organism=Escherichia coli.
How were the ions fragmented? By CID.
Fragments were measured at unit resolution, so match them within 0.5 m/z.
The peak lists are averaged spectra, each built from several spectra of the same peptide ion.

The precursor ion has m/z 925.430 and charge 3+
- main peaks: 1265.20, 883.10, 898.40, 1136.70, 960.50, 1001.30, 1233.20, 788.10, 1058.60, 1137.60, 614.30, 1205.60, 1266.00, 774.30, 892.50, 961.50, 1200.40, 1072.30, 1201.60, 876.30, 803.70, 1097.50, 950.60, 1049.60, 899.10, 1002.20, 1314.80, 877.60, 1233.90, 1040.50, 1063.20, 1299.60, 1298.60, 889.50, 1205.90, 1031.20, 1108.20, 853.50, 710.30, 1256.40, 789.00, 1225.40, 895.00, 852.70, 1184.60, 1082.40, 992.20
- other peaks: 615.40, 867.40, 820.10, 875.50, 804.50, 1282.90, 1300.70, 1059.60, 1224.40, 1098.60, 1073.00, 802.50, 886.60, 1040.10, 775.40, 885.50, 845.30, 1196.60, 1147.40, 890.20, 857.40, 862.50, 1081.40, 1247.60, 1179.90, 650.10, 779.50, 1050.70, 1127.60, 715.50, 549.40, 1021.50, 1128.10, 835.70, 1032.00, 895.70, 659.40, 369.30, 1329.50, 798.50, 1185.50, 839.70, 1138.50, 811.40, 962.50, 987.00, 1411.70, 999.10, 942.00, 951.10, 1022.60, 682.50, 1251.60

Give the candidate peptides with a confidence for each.
1. M(+15.99)AM(+15.99)HGVDTPIDYLNSHGTSTPVGDVK: confident, 99%

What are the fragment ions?
614.30 y6, 802.50 y8, 960.50 y10, 1097.50 y11, 549.40 y11++, 1184.60 y12, 1298.60 y13, 1411.70 y14, 788.10 y15++, 845.30 y16++, 950.60 y18++, 1001.30 y19++, 1058.60 y20++, 1108.20 y21++, 1136.70 y22++, 803.70 y23+++, 774.30 b7, 1200.40 b11, 987.00 b18++, 1081.40 b20++, 1265.20 b24++, 615.40 y6 isotope, 775.40 b7 isotope, 961.50 y10 isotope, 1098.60 y11 isotope, 1185.50 y12 isotope, 1201.60 b11 isotope, 1299.60 y13 isotope

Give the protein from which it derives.
3-oxoacyl-[acyl-carrier-protein] synthase 1 (fabB, P0A953), residues 283 to 308.

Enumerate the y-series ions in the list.
y6, y8, y10, y11, y12, y13, y14, y15, y16, y18, y19, y20, y21, y22 and y23.

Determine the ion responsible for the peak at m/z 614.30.
The peak at m/z 614.30 is the ion y6, which here means the last 6 residues (PVGDVK), charge 1+.